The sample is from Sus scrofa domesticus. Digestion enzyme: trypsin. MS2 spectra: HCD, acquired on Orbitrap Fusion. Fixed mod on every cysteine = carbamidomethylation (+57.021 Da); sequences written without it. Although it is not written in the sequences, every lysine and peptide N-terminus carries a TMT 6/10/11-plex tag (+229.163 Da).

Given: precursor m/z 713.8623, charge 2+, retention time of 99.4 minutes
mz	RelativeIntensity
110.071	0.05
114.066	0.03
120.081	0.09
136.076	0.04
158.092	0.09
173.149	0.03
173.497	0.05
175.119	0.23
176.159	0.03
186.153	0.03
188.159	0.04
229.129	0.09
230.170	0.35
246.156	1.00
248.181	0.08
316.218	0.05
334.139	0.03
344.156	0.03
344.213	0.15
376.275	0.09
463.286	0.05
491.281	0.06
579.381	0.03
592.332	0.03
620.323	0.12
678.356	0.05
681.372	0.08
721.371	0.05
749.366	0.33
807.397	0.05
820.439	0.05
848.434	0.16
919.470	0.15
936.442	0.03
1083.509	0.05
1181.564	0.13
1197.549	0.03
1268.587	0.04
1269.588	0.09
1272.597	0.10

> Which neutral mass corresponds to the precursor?
The expression (m/z − 1.00728) × 2 evaluates to 1425.710 Da.

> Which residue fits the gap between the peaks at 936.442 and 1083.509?
Gap of 147.067 observed, consistent with residue mass 147.068 for phenylalanine (F).

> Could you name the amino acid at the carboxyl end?
R, arginine.

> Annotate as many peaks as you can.
y(1) +R = 175.119, y(2) +A = 246.156, y(6) = 678.356, y(7) +E = 807.397, y(8) +E = 936.442, y(9) +F = 1083.509, b(1) +N = 344.213, b(2) +F = 491.281, b(3) +E = 620.323, b(4) +E = 749.366, b(5) +V = 848.434, b(6) +A = 919.470, b(8) +FD = 1181.564, y(1)-NH3 = 158.092, y(2)-NH3 = 229.129, y(3)-NH3 = 344.156, a(1) = 316.218, a(2) = 463.286, a(3) = 592.332, a(4) = 721.371, a(5) = 820.439, internal-AFD = 334.139, imm(F) = 120.081, intact tag = 230.170

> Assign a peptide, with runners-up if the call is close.
1) NFEEVAFDAR	0.99

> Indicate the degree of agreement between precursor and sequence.
Against the calculated m/z of 713.8618, the error is +0.6 ppm.